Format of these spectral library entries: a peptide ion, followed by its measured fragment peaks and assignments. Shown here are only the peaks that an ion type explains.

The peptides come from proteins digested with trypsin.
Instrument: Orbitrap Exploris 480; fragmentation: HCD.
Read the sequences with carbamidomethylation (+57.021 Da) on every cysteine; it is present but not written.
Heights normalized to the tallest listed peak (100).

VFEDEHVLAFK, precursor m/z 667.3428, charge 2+
110.071	20	immonium H
120.081	100	immonium F
129.102	32	y1-H2O
130.086	20	y1-NH3
147.113	33	y1
219.149	68	a2
237.135	3	int HV
247.144	22	b2
249.124	9	int FE-CO
267.109	3	int EH
276.171	3	y2-H2O
277.119	8	int FE
294.181	19	y2
365.218	14	y3
366.178	4	int EHV
382.136	5	int DEH
392.145	5	int FED
421.256	3	int HVLA
478.303	20	y4
479.754	5	y8++
481.204	8	int DEHV
511.179	11	int EDEH
535.269	8	y9-H2O++
544.275	7	y9++
577.371	12	y5
594.289	6	b10++
617.809	23	y10++
714.430	13	y6
729.320	8	a6
757.315	22	b6
828.387	3	a7
843.473	10	y7
856.382	10	b7
958.499	22	y8
969.468	8	b8
1040.505	8	b9
1069.531	8	y9-H2O
1087.541	34	y9
1234.610	12	y10
Confidence in the match: very strong